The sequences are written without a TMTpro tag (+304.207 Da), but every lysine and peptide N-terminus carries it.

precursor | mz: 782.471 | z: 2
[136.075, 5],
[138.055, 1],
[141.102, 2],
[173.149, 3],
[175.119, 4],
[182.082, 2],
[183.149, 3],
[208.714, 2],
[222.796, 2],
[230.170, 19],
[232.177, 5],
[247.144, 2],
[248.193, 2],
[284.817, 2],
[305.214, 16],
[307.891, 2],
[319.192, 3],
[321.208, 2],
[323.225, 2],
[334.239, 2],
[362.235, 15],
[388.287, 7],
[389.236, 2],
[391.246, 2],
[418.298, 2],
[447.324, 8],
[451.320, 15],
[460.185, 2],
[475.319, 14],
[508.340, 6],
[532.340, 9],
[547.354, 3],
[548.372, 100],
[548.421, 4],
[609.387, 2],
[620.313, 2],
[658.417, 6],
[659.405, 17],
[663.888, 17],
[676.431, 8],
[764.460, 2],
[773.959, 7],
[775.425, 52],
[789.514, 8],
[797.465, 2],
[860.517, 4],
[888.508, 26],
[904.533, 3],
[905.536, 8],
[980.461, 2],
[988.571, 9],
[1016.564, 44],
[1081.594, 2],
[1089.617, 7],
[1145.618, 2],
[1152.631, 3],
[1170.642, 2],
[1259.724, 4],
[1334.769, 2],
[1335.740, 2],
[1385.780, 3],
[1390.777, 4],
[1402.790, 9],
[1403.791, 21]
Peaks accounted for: 451.320 [y1] | 548.372 [y2] | 676.431 [y3] | 789.514 [y4] | 904.533 [y5] | 1089.617 [y7] | 362.235 [b1] | 475.319 [b2] | 532.340 [b3] | 775.425 [b5] | 888.508 [b6] | 1016.564 [b7] | 658.417 [y3-H2O] | 659.405 [y3-NH3] | 334.239 [a1] | 447.324 [a2] | 860.517 [a6] | 988.571 [a7] | 773.959 [p-NH3++] | 305.214 [tag ion]
Best match: GIGQDIQPK (near certain)
Modified residues: only the fixed ones
Molecular formula: C57[13C]14H120N14[15N]4O20
Theoretical neutral mass: 1562.9277 Da
Matched intensity: 67%
Stretches of unproven order: none

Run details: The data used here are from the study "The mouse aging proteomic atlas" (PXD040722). The sample derives from Mus musculus. Recorded for this sample: strain: C57BL/6J; genotype: wild type; mixed in run: ages 6, 15, 24 and 30 months. Digestion was done with trypsin. Which instrument? Orbitrap Fusion Lumos.